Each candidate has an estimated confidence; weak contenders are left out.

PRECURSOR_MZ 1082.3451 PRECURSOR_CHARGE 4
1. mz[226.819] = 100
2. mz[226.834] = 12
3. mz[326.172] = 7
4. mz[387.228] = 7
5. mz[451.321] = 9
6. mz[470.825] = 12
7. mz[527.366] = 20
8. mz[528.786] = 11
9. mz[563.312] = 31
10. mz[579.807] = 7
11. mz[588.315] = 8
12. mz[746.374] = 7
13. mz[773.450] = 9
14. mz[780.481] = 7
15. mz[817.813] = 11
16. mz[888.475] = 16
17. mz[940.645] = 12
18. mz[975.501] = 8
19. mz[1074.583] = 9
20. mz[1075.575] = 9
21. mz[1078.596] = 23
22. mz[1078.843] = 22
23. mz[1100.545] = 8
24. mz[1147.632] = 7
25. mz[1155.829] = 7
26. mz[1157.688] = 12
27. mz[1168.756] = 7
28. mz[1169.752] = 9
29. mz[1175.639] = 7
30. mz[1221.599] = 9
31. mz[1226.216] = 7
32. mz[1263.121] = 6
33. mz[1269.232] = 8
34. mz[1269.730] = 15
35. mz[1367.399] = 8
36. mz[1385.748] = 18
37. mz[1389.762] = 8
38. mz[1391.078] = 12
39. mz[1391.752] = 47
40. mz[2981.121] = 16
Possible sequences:
  [+304.2071]-SGNPLDSVTQMGAQVSHGQLETILNYIDIGK[+304.2071]K[+304.2071] (90%)
Molecular formula: C171[13C]21H316N44[15N]6O59S
Precursor error: +0.0 ppm
Intensity explained: 32%
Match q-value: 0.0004
Residues whose order the peaks leave open: S1-N3, P4-L5, T9-V15, S16-I27, G30-K31
Peak identities: b3 = 563.312, y4++ = 527.366, b6 = 888.475, y17++ iso1 = 1269.730, y3 = 940.645, y3++ = 470.825, y1 = 451.321, y5 iso1 = 1169.752, b5 = 773.450, b8 = 1074.583, b7 = 975.501, y17++ = 1269.232, y5 = 1168.756, internal PLD = 326.172, b22-NH3++ = 1263.121

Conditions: Protein cleavage by trypsin. What were the spectra measured on? Orbitrap Fusion Lumos.